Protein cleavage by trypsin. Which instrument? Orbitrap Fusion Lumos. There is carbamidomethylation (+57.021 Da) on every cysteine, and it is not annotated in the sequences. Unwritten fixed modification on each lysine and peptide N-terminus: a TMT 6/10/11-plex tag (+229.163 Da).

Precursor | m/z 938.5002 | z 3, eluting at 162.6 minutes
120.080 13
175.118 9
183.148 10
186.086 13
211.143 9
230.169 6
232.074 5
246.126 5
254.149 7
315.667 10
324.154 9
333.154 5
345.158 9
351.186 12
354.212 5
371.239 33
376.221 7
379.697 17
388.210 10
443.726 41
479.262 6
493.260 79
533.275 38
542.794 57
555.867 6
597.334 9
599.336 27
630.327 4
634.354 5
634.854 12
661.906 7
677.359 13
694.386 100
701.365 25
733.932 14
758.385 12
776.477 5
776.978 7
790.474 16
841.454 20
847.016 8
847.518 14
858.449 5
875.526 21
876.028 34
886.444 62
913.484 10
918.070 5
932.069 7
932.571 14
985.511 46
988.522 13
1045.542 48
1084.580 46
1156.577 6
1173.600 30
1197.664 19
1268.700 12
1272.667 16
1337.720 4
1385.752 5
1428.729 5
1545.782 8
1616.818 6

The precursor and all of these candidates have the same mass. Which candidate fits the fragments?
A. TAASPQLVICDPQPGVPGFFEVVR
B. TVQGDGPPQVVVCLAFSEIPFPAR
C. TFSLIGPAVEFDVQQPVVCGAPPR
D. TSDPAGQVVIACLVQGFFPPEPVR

D

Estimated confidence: very strong, 99%
Ion assignments: Imm-F 120.080; y1 175.118; internal-GQ 186.086; whole tag 230.169; internal-AC 232.074; internal-PPE 324.154; internal-QGF 333.154; internal-IAC 345.158; y3-NH3 354.212; y3 371.239; b3 533.275; y5 597.334; b4 630.327; y6-NH3 677.359; y6 694.386; b5 701.365; b6 758.385; y7 841.454; a7 858.449; b7 886.444; b8 985.511; y8 988.522; y9 1045.542; b9 1084.580; y10-NH3 1156.577; y10 1173.600; b10 1197.664; b11 1268.700; y11 1272.667; y12 1385.752; b12 1428.729; y13 1545.782; y14 1616.818